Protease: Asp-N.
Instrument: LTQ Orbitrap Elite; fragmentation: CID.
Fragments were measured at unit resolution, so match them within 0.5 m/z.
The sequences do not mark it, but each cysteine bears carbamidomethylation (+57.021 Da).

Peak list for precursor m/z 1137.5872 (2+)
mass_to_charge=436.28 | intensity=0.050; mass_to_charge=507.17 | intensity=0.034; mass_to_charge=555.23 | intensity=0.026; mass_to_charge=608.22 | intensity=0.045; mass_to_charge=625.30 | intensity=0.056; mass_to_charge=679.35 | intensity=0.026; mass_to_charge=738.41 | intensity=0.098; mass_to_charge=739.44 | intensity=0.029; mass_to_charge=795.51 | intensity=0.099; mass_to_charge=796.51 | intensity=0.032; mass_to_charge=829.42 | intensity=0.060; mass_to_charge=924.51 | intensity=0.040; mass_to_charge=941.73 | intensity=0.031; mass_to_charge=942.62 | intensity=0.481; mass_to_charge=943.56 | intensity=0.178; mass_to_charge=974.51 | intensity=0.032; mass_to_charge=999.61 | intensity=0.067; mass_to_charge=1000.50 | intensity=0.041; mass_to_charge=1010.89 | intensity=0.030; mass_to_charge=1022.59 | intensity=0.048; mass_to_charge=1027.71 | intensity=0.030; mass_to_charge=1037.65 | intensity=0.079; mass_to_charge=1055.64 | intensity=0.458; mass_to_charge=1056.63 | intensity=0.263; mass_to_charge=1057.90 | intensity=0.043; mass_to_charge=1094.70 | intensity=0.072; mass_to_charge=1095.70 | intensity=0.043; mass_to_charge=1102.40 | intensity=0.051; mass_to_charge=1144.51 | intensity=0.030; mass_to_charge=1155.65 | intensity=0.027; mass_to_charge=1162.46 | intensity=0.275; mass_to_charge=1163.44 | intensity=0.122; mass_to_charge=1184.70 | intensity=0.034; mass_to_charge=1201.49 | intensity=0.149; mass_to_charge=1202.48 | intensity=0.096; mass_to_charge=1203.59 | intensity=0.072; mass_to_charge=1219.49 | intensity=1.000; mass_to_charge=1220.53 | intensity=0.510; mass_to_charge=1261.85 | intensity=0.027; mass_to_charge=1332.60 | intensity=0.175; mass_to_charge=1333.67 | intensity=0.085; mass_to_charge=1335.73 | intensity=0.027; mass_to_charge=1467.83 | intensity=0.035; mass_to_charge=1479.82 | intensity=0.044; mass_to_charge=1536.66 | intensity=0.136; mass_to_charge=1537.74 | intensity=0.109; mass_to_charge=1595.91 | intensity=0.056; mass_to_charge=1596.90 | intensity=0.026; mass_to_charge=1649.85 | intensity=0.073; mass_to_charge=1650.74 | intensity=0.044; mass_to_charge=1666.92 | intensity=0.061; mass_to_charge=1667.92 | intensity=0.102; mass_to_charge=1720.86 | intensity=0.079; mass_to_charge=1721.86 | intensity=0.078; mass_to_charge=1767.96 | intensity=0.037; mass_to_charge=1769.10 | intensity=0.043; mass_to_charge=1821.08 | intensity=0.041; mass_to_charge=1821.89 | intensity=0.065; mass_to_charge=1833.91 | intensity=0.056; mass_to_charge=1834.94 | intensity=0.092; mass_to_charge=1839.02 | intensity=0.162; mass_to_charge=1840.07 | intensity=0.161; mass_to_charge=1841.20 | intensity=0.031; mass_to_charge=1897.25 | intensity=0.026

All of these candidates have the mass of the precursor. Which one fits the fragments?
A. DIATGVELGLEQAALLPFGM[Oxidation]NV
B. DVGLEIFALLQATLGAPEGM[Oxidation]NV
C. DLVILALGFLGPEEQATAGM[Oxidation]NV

The answer is C, DLVILALGFLGPEEQATAGM[Oxidation]NV. How many b and y ions does each candidate match? 2 for A, 3 for B and 22 for C.

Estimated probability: 0.99
Peak labels: 1219.49 -> y12; 1220.53 -> y12 M+1; 942.62 -> b9; 1055.64 -> b10; 1162.46 -> y11; 1056.63 -> b10 M+1; 943.56 -> b9 M+1; 1332.60 -> y13; 1839.02 -> b18; 1840.07 -> b18 M+1; 1201.49 -> y12-H2O; 1536.66 -> y15; 1163.44 -> y11 M+1; 1537.74 -> y15 M+1; 795.51 -> b8; 738.41 -> b7; 1333.67 -> y13 M+1; 1720.86 -> y17; 1037.65 -> b10-H2O; 1721.86 -> y17 M+1; 1094.70 -> b11-H2O; 1821.89 -> b18-NH3; 1666.92 -> b16; 1833.91 -> y18; 1595.91 -> b15; 625.30 -> b6; 436.28 -> y4; 608.22 -> y6; 1769.10 -> b17 M+1; 1095.70 -> b11-H2O M+1; 1821.08 -> b18-H2O; 924.51 -> b9-H2O; 1767.96 -> b17; 1467.83 -> b14; 507.17 -> y5; 796.51 -> b8 M+1; 1027.71 -> a10; 1144.51 -> y11-H2O; 739.44 -> b7 M+1; 679.35 -> y7; 1596.90 -> b15 M+1